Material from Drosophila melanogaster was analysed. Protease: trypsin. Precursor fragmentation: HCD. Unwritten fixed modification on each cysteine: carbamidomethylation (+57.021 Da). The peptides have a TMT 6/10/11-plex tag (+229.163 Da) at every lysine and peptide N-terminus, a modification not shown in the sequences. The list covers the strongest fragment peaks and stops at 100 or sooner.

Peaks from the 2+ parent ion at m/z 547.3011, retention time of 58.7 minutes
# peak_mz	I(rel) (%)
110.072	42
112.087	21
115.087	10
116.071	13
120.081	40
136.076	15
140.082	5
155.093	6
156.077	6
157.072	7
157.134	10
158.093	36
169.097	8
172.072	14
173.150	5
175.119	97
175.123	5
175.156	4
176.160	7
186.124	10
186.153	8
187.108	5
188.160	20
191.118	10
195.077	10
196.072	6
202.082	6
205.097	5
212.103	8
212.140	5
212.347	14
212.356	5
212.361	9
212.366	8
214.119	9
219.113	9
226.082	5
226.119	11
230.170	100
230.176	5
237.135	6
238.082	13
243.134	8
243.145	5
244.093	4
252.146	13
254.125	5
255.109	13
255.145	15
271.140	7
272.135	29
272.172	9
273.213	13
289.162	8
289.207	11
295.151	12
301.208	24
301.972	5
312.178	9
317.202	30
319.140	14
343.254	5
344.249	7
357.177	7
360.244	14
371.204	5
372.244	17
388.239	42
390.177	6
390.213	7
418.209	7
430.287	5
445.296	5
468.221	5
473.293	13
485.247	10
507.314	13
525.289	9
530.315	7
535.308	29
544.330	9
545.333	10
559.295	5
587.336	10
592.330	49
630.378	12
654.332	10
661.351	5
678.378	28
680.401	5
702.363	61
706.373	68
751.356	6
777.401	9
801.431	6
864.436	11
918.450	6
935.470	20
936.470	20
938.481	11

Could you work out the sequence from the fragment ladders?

The precursor has m/z 547.3011 and charge 2+, which gives a neutral mass of 1092.588 Da.

Start at 19.018 (water plus a proton) and follow the y series from the C-terminus:
y1 175.119: +156.101 = R
y2 289.162: +114.043 = N
y? 559.295: +270.133 = possibly N + R
y? 777.401: +218.106 = possibly A + F
Final y -> MH+: 316.19 = S with the terminal +229.16

Beginning at a proton (1.007), read the b ions from the N-terminus:
b1 317.202: +316.195 = S with the terminal +229.16
b2 388.239: +71.037 = A
b3 535.308: +147.069 = F
b4 592.330: +57.022 = G
b5 706.373: +114.043 = N
From the final b ion to the whole peptide (MH+ minus water): 369.21 = a gap of unknown composition

The complement of y 289.162 lies 99.07 from b 706.373: V

The match is SAFGNVNR (calculated mass 1092.588 Da).

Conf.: high, 99%
Fragment ions: 175.12 = y1, 289.16 = y2, 559.30 = y5, 777.40 = y7, 317.20 = b1, 388.24 = b2, 535.31 = b3, 592.33 = b4, 706.37 = b5, 158.09 = y1-NH3, 272.14 = y2-NH3, 371.20 = y3-NH3, 485.25 = y4-NH3, 289.21 = a1, 360.24 = a2, 507.31 = a3, 678.38 = a5, 271.14 = GNV internal, 319.14 = FGN internal, 390.18 = AFGN internal, 418.21 = FGNV internal, 112.09 = imm R-NH3, 120.08 = imm F, 230.17 = cleaved tag